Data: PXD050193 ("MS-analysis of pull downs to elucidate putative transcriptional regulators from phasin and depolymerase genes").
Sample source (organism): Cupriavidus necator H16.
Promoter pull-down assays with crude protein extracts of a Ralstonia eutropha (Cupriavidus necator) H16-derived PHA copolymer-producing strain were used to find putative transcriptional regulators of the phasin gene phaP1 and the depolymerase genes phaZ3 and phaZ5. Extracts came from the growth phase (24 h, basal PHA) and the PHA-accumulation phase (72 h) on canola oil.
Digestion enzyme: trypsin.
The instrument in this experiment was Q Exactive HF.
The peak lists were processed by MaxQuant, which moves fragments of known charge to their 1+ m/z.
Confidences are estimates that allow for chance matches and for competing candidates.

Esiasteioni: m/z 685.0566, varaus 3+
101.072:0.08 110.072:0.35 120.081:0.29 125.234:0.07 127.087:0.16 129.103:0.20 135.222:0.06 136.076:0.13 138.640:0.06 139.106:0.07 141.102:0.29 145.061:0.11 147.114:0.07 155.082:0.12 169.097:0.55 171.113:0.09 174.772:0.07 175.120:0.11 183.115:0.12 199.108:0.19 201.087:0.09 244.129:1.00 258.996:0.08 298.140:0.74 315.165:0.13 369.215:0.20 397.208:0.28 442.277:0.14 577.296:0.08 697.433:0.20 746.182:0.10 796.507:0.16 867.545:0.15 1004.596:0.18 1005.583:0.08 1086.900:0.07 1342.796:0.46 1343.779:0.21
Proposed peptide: SGVAPAEVPGLAHAVAALPGLR
Posterior probability: 90%
Monoisotopic mass: 2052.1480 Da
Backbone bonds with an ion: 10 of 21
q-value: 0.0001
Protein's organism: Cupriavidus necator
Peak identities: 175.120 is y1, 442.277 is y4, 697.433 is y7, 796.507 is y8, 867.545 is y9, 1004.596 is y10, 1342.796 is y14, 145.061 is b2, 244.129 is b3, 315.165 is b4, 298.140 is int. PAE, 397.208 is int. PAEV, 110.072 is immonium H